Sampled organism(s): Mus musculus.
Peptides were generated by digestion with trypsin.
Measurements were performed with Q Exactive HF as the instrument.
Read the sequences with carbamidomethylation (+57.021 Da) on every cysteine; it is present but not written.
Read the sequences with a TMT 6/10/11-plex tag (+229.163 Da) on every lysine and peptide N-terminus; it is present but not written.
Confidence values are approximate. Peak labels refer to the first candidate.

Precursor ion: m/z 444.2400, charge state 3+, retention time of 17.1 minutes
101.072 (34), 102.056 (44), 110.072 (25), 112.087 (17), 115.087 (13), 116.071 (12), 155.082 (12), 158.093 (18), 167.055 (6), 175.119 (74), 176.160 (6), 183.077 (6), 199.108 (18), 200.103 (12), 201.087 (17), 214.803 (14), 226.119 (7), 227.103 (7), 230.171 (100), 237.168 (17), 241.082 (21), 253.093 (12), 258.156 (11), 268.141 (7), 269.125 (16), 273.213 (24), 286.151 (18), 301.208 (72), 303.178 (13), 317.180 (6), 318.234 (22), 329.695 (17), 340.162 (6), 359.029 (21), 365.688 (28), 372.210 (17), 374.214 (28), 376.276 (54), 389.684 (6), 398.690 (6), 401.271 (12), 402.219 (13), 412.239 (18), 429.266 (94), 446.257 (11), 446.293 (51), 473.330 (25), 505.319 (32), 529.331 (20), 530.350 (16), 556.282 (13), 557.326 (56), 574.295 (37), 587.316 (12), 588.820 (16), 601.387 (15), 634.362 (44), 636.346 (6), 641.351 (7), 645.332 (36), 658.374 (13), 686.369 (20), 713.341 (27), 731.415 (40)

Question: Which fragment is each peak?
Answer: 175.119 is y1 | 303.178 is y2 | 374.214 is y3 | 574.295 is y5 | 645.332 is y6 | 301.208 is b1 | 429.266 is b2 | 557.326 is b3 | 686.369 is b4 | 158.093 is y1-NH3 | 286.151 is y2-NH3 | 556.282 is y5-H2O | 412.239 is b2-NH3 | 273.213 is a1 | 401.271 is a2 | 529.331 is a3 | 658.374 is a4 | 101.072 is Imm-Q | 102.056 is Imm-E | 112.087 is Imm-R-NH3 | 230.171 is cleaved tag

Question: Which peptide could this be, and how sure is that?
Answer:
#1 AQQEAEAAQR - 0.90